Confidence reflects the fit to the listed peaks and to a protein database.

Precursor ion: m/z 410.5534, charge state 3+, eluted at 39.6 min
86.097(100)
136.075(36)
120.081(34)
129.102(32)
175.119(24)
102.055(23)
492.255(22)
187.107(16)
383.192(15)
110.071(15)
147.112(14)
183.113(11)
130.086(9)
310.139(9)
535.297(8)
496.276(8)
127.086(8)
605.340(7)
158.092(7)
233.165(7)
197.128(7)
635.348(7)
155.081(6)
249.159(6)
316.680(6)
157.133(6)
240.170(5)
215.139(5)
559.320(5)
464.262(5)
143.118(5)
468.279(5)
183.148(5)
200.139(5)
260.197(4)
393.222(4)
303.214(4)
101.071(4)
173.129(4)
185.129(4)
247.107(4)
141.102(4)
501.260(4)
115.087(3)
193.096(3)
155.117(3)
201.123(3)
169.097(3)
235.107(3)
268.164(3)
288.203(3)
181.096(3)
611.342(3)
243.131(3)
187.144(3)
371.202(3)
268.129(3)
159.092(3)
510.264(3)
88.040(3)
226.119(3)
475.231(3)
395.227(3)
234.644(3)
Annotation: 147.112 is y1 +K, 492.255 is y4 +DMV, 605.340 is y5 +I, 268.164 is b2 +(cam)-IP, 383.192 is b3 +D, 129.102 is y1-H2O, 130.086 is y1-NH3, 143.118 is a1, 240.170 is a2, 86.097 is imm(L/I), 88.040 is imm(D), 102.055 is imm(E)
What it could be: {"(cam)-IPDEIIDMVK": "70%", "none of these": "30%"}
Observed mass: 1228.638 Da

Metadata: Source species: Homo sapiens. Conditions of this sample: strain: SW1710; material: cultured cells; genotype: HDAC5 overexpression (lentiviral); health: urothelial carcinoma; medium: DMEM GlutaMAX with 10% fetal calf serum. Proteolytic enzyme: trypsin. Setup: Q Exactive, HCD.